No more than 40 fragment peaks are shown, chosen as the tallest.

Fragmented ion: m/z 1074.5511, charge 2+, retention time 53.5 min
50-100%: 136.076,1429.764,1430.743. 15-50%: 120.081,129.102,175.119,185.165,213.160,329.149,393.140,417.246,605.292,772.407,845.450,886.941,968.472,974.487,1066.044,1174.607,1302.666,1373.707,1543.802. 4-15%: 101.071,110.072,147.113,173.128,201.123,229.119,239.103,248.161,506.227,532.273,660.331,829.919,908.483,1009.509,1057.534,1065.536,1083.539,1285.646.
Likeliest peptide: VLYNDLGAQVTEGKQDLER
Confidence: 99%
Chemical formula: C92H150N26O33
Calculated mass: 2147.0859 Da
Mass error: +0.8 ppm
Matched intensity: 62%
Bond coverage: 13 of 18
Organism: Homo sapiens
Order taken from the database: V1-L2, L6-G7, V10-T11, G13-K14, L17-E18
Ion assignments: y1 at 175.12 | y3 at 417.25 | y4 at 532.27 | y5 at 660.33 | y7 at 845.45 | y11 at 1302.67 | y12 at 1373.71 | y14 at 1543.80 | y14^2 at 772.41 | y15^2 at 829.92 | y16^2 at 886.94 | y17^2 at 968.47 | b2 at 213.16 | b5 at 605.29 | b9 at 974.49 | b11 at 1174.61 | y9-H2O at 1057.53 | b12-H2O at 1285.65 | a2 at 185.17 | precursor-H2O^2 at 1065.54 | precursor-NH3^2 at 1066.04 | VT-CO internal at 173.13 | VT internal at 201.12 | DL internal at 229.12 | YND internal at 393.14 | LYND internal at 506.23 | Q immonium at 101.07 | Y immonium at 136.08

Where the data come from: Sample species: Homo sapiens. The digestion used trypsin. Fragmented by HCD.